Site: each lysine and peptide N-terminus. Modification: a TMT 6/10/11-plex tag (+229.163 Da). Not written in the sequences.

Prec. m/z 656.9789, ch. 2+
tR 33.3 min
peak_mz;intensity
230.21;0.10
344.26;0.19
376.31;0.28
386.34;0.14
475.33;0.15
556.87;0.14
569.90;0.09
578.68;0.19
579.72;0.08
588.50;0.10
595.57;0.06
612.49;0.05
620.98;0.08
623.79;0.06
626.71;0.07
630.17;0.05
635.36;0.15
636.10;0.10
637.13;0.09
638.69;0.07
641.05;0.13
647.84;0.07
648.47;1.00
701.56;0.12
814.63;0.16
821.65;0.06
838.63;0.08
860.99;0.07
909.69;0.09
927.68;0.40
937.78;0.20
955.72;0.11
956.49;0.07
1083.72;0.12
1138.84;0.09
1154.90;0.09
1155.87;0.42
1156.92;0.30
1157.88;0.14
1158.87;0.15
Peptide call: RIILLVK
Est. probability: 0.99
Modified residues: only the fixed ones | Monoisotopic mass: 1311.9372 Da | Mass error: +4.6 ppm | Intensity explained: 47% | Bonds covered: 6 of 6 | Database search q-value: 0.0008 | From protein: 6-phosphogluconate dehydrogenase, decarboxylating (PGD, P52209) | Species: Homo sapiens | Measured neutral mass: 1311.943 Da | Order not shown by the fragments: none
Fragment assignments:
376.31 → y1
386.34 → b1
475.33 → y2
588.50 → y3
595.57 → b3-NH3
612.49 → b3
648.47 → prec-H2O²⁺
701.56 → y4
814.63 → y5
821.65 → b5-NH3
838.63 → b5
909.69 → a6 or y6-H2O
927.68 → y6
937.78 → b6

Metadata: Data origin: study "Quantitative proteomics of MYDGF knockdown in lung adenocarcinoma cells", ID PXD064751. This one is from Homo sapiens. Enzyme used for proteolysis: trypsin. Instrument: Orbitrap Fusion Lumos; fragmentation: CID. Expect fragment mass errors of up to 0.5 m/z.